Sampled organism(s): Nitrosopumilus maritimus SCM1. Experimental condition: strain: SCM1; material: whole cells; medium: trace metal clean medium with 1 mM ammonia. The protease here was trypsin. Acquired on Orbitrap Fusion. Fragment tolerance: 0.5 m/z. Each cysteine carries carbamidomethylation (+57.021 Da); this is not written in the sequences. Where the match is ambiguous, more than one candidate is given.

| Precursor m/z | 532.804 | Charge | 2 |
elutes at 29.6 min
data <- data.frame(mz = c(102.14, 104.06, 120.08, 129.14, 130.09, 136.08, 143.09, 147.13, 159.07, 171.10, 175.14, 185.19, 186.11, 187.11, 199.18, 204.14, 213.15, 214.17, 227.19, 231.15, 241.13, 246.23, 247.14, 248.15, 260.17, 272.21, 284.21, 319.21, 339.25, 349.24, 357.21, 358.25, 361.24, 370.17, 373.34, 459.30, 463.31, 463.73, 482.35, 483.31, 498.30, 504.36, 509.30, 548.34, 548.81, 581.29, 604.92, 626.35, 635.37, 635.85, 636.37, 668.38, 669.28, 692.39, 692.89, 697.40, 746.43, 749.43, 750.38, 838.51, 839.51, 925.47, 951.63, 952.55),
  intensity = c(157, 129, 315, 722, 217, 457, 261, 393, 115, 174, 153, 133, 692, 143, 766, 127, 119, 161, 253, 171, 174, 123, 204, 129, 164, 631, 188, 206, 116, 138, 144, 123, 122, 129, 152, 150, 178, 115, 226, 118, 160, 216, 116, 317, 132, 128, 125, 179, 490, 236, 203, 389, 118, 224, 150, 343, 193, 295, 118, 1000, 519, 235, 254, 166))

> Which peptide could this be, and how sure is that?
ILGLSVYDGK (0.99)

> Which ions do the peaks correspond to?
y1-H2O at 129.14 | imm(Y) at 136.08 | y1 at 147.13 | y2-H2O at 186.11 | a2 at 199.18 | y2 at 204.14 | b2 at 227.19 | b3 at 284.21 | y3 at 319.21 | y4 at 482.35 | y5 at 581.29 | y6 at 668.38 | y6 iso1 at 669.28 | b7 at 746.43 | y8 at 838.51 | y8 iso1 at 839.51 | y9 at 951.63 | y9 iso1 at 952.55

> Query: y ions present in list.
y1, y2, y3, y4, y5, y6, y8 and y9.